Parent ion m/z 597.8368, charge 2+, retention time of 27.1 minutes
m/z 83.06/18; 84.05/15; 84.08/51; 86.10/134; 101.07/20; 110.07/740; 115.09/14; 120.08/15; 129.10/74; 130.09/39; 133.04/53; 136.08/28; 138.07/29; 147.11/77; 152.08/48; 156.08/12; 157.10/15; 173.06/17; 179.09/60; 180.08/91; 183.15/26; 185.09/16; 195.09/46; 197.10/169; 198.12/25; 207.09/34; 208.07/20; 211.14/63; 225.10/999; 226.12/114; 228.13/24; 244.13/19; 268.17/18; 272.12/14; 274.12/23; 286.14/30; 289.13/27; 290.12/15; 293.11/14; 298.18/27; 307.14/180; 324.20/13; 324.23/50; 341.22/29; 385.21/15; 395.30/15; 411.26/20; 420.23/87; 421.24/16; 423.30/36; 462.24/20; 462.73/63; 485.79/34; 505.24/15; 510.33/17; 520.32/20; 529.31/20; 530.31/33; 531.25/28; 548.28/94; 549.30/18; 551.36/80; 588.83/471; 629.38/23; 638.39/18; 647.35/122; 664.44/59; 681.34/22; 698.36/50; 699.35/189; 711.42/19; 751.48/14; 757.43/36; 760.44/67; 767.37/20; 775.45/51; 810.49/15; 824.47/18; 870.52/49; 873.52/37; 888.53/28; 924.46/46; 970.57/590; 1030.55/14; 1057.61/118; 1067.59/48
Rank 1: HSPLIVQLC[Carbamidomethyl]K (confident)
Formula: C53H91N15O14S | Theoretical neutral mass: 1193.6591 Da | Precursor mass error: -0.0 ppm | Matched intensity: 79% | Bonds covered: 9 of 9 | Precursor neutral mass: 1193.659 Da | Stretches of unproven order: none
Identified fragments:
Imm-Q-NH3: 84.05
Imm-K-NH3: 84.08
Imm-L/I: 86.10
Imm-Q: 101.07
Imm-H: 110.07
y1-H2O: 129.10
y1-NH3: 130.09
Imm-C(cam): 133.04
y1: 147.11
internal SP-CO: 157.10
internal PL-CO: 183.15
internal SP: 185.09
a2: 197.10
b2-H2O: 207.09
internal PL: 211.14
b2: 225.10
internal VQ: 228.13
internal LC[Carbamidomethyl]: 274.12
y2-H2O: 289.13
y2-NH3: 290.12
internal SPL: 298.18
y2: 307.14
b6²⁺: 324.20
internal PLI: 324.23
internal IVQ: 341.22
internal SPLI: 411.26
y3: 420.23
internal PLIV: 423.30
y8²⁺: 485.79
y9²⁺: 529.31
b5-H2O: 530.31
y4: 548.28
internal PLIVQ: 551.36
prec-H2O²⁺: 588.83
b6-H2O: 629.38
y5: 647.35
internal PLIVQL: 664.44
b7-H2O: 757.43
y6: 760.44
b7: 775.45
b8-H2O: 870.52
y7: 873.52
b8: 888.53
y8: 970.57
b9-H2O: 1030.55
y9: 1057.61

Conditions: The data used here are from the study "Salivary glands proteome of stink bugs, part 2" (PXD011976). The sample material stems from Nezara viridula. Recorded for this sample: material: salivary glands; sex and stage: mature female; extract: soluble protein extract, trypsin digest. Protein digestion was performed with trypsin. Mass spectrometer used: Q Exactive Plus.